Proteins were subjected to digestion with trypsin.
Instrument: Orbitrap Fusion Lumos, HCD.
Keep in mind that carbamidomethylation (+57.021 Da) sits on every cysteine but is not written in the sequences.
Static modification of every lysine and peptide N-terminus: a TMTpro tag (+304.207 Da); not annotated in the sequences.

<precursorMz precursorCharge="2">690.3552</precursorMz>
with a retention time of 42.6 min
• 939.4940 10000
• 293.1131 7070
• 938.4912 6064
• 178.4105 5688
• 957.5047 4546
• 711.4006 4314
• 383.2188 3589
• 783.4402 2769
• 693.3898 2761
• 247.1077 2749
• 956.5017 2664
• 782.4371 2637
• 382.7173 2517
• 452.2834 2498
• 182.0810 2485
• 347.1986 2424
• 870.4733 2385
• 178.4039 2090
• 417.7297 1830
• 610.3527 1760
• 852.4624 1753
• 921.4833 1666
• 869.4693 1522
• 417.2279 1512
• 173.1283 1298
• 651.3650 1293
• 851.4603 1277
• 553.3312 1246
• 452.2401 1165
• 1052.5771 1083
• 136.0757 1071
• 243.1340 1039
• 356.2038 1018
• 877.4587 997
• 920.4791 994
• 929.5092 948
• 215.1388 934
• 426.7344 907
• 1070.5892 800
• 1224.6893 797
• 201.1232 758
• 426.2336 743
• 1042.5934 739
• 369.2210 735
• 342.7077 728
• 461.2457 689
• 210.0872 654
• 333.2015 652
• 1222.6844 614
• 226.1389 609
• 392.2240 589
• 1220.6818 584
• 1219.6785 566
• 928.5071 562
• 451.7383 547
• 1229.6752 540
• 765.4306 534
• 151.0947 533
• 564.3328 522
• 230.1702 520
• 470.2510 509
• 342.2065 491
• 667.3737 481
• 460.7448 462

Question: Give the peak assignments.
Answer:
136.0757	immonium Y
182.0810	y1
293.1131	y2-H2O
452.2834	b1
553.3312	b2
610.3527	b3
693.3898	b4-H2O
711.4006	b4
782.4371	b5
851.4603	b6-H2O
869.4693	b6
928.5071	a7
938.4912	b7-H2O
956.5017	b7

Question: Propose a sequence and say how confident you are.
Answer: FTGTASSIEY
Posterior probability: 0.99
Alternative assignments: none

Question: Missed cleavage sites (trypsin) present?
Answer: Missed sites: 0.